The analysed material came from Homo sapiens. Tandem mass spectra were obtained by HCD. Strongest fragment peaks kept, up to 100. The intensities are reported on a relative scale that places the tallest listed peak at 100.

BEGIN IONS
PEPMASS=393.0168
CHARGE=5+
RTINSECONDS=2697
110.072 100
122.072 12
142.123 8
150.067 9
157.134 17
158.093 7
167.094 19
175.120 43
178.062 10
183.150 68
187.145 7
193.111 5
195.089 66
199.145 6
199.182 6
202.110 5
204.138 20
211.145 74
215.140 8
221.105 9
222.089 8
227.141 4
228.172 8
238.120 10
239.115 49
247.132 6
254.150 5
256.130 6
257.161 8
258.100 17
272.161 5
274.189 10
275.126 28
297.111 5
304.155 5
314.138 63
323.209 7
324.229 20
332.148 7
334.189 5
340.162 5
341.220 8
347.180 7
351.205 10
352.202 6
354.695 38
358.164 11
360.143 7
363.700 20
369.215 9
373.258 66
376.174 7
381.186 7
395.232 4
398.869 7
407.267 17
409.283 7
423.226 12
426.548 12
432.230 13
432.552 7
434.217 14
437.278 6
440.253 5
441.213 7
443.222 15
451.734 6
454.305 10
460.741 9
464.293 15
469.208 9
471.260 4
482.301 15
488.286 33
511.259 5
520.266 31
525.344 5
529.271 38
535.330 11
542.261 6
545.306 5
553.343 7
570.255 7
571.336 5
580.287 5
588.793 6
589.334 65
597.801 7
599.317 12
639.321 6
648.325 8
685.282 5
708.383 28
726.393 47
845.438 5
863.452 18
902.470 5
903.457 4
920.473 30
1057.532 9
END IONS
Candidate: PLLTGAITHHGHHTDVVR
Confidence in the match: 99%
Mass error: +4.3 ppm; Matched intensity: 75%; Bonds covered: 15 of 17; Source protein: Armadillo repeat-containing protein 6 (ARMC6, Q6NXE6); Position in protein: 223-240; Order taken from the database: P1-L2, T4-G5
What each peak is:
y1 +R: 175.120
y2 +V: 274.189
y3 +V: 373.258
y4 +D: 488.286
y5 +T: 589.334
y6 +H: 726.393
y6 2+: 363.700
y7 +H: 863.452
y7 2+: 432.230
y8 +G: 920.473
y8 2+: 460.741
y9 +H: 1057.532
y9 2+: 529.271
y10 2+ +H: 597.801
y10 3+: 398.869
y11 2+ +T: 648.325
y11 3+: 432.552
b2 +PL: 211.145
b3 +L: 324.229
b5 +TG: 482.301
b6 +A: 553.343
y1-NH3: 158.093
y2-NH3: 257.161
y4-NH3: 471.260
y6-H2O: 708.383
y6-H2O 2+: 354.695
y7-H2O: 845.438
y7-H2O 2+: 423.226
y8-H2O: 902.470
y8-H2O 2+: 451.734
y9-H2O 2+: 520.266
y10-H2O 2+: 588.793
y11-H2O 2+: 639.321
b4-H2O: 407.267
b5-H2O: 464.293
b6-H2O: 535.330
a2: 183.150
a5: 454.305
a6: 525.344
int HG-CO: 167.094
int LT-CO: 187.145
int HG: 195.089
int VV: 199.145
int LT: 215.140
int TH-H2O: 221.105
int TH: 239.115
int HH-CO: 247.132
int LTG-H2O: 254.150
int LTG: 272.161
int HH: 275.126
int HHG: 332.148
int ITH-H2O: 334.189
int ITH: 352.202
int THH-H2O: 358.164
int THH: 376.174
int HHGH: 469.208
immonium H: 110.072